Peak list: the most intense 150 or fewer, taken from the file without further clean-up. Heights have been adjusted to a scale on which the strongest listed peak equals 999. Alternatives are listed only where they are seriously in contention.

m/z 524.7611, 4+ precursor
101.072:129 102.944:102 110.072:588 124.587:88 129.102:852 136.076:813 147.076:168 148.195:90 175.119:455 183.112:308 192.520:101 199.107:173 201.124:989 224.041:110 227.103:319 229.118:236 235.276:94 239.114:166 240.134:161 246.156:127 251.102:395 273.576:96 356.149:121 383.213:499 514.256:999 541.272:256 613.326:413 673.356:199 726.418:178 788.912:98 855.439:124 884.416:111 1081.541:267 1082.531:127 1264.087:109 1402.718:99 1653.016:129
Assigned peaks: 175.119 = y(1) +R, 246.156 = y(2) +A, 383.213 = y(3) +H, 514.256 = y(4) +M, 613.326 = y(5) +V, 726.418 = y(6) +L, 855.439 = y(7) +E, 1081.541 = y(9) +PE, 541.272 = y(9)^2, 788.912 = y(13)^2, 229.118 = b(2) +LD, 201.124 = a(2), 199.107 = internal-PE-CO, 227.103 = internal-PE, 239.114 = internal-HT, 101.072 = Imm-Q, 110.072 = Imm-H, 136.076 = Imm-Y
Likeliest peptide: LDYQHTEKPEELVMHAR
Posterior probability: 99%
Elemental formula: C91H142N26O29S | Cleavages seen: 10 of 16 | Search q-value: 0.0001 | Measured neutral mass: 2095.015 Da | Order not fixed by the main ion series: L1-D2, Y3-Q4, H5-K8, P9-E10

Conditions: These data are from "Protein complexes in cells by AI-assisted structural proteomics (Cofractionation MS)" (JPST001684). Organism(s): Bacillus subtilis subsp. subtilis str. 168. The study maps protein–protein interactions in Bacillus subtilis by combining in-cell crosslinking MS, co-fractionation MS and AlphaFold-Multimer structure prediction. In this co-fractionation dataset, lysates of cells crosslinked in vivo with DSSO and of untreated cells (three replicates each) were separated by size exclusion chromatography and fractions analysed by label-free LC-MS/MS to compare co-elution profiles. Sample conditions: strain: 168. The proteins were cleaved with trypsin. The data come from Q Exactive.